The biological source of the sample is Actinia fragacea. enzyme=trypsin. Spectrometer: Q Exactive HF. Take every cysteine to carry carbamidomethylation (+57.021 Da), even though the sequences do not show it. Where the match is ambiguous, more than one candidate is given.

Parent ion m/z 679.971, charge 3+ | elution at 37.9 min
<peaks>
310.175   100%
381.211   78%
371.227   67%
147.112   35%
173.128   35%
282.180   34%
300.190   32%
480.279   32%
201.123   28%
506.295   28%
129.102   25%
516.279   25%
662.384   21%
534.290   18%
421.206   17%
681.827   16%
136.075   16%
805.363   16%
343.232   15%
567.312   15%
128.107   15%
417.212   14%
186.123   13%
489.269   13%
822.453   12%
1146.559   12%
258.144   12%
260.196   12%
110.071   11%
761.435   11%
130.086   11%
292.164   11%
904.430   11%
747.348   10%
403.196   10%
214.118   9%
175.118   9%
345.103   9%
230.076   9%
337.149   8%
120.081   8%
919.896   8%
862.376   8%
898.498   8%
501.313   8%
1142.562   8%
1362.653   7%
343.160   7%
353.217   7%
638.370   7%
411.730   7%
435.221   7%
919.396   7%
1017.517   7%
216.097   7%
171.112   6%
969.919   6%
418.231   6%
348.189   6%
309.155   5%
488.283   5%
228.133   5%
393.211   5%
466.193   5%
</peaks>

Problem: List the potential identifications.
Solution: VTNDDMGYDEHSTEALIK
Probability: 99%

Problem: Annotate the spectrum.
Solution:
- Imm-H, 110.071
- y1-H2O, 129.102
- y1-NH3, 130.086
- Imm-Y, 136.075
- y1, 147.112
- a2, 173.128
- b2, 201.123
- y2, 260.196
- internal-NDD, 345.103
- y12++, 681.827
- y13++, 747.348
- y7, 761.435
- y15++, 862.376
- y8, 898.498
- y16++, 919.396
- y16++ M+1, 919.896
- y17++, 969.919
- y10, 1142.562
- y12, 1362.653

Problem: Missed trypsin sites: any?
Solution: Missed sites: 0.